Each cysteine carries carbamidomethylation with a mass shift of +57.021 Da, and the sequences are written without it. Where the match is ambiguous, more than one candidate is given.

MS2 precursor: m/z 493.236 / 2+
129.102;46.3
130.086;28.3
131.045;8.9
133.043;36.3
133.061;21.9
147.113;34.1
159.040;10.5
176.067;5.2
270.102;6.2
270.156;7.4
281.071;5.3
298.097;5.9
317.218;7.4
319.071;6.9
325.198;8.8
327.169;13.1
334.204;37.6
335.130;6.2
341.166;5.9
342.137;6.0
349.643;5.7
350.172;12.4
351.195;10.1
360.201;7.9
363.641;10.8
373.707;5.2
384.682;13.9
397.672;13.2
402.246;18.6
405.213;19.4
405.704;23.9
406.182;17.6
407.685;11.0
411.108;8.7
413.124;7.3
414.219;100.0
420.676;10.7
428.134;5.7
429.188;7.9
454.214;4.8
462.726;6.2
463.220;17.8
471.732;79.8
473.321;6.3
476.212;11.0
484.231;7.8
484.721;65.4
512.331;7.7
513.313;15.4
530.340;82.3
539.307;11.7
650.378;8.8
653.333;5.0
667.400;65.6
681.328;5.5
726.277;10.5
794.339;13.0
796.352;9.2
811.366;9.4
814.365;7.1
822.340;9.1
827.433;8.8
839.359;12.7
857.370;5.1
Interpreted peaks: y1 = 147.113 | y3 = 317.218 | y4 = 473.321 | y5 = 530.340 | y6 = 667.400 | y6 2+ = 334.204 | y7 = 827.433 | y7 2+ = 414.219 | b1 = 159.040 | b2 = 319.071 | b5 2+ = 335.130 | b6 = 726.277 | b6 2+ = 363.641 | b7 = 839.359 | y1-H2O = 129.102 | y1-NH3 = 130.086 | y5-NH3 = 513.313 | y6-NH3 = 650.378 | y7-NH3 2+ = 405.704 | b7-NH3 = 822.340 | a1 = 131.045 | a3 = 428.134 | a7 = 811.366 | p-H2O 2+ = 484.231 | p-NH3 2+ = 484.721 | internal CH-CO = 270.102 | internal CH = 298.097 | immonium C(cam) = 133.043
Match: (carb)-DCHGRGLK
Est. probability: 0.90
Alternatives: none in contention
Share of listed intensity explained: 61%
Bonds covered: 7 of 7
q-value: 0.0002
From protein: DnaJ homolog subfamily A member 2-like (LOC113501015, A0A7E5WAV9)
Location: 155-162
Precursor neutral mass: 984.457 Da
Order not shown by the fragments: none

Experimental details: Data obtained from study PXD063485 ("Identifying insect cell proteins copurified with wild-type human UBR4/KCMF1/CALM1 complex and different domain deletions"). The sample originates from Trichoplusia ni. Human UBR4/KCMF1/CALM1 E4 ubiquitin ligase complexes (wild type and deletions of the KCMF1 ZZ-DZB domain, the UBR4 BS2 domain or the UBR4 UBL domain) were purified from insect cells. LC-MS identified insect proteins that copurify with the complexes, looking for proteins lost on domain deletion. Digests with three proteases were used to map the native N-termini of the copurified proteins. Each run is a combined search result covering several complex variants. Proteolysis was carried out with trypsin. Instrument and fragmentation method: Orbitrap Exploris 480, HCD.